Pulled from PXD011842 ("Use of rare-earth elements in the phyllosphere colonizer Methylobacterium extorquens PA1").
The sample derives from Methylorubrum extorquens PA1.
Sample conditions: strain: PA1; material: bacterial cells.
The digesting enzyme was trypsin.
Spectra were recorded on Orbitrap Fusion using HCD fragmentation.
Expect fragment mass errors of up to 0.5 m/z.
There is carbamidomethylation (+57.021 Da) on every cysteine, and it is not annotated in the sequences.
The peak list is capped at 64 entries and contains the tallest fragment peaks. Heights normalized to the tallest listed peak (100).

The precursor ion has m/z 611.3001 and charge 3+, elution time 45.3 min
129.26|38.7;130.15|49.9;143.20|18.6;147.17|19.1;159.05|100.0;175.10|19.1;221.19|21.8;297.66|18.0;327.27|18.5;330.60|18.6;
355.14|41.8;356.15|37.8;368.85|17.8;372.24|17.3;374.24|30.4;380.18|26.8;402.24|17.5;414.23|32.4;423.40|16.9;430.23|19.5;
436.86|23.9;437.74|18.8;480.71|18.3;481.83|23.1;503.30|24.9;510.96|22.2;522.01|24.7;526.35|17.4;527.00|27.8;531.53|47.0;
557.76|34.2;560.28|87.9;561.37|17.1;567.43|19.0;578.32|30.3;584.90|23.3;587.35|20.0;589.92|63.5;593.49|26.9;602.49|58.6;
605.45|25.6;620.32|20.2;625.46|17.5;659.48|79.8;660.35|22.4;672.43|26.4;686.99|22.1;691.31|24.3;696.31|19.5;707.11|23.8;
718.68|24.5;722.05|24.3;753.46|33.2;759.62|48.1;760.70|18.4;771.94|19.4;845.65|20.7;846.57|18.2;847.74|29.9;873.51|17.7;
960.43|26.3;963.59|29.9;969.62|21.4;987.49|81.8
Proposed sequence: SGDHSTSVTDWVADKVK
ID confidence: 99%
Elemental formula: C78H122N22O29
Precursor mass error: +2.0 ppm
Backbone bonds with an ion: 8 of 16
Measured neutral mass: 1830.878 Da
Marked peaks:
129.26	y1-H2O
147.17	y1
159.05	Imm-W
374.24	y3
423.40	y7++
436.86	b9++
480.71	y8++
531.53	y9++
560.28	y5
561.37	y5 M+1
578.32	b11-H2O++
587.35	b11++
605.45	prec-H2O+++
659.48	y6
660.35	y6 M+1
672.43	b13++ or b7
718.68	y13++
845.65	y7
960.43	y8
987.49	b10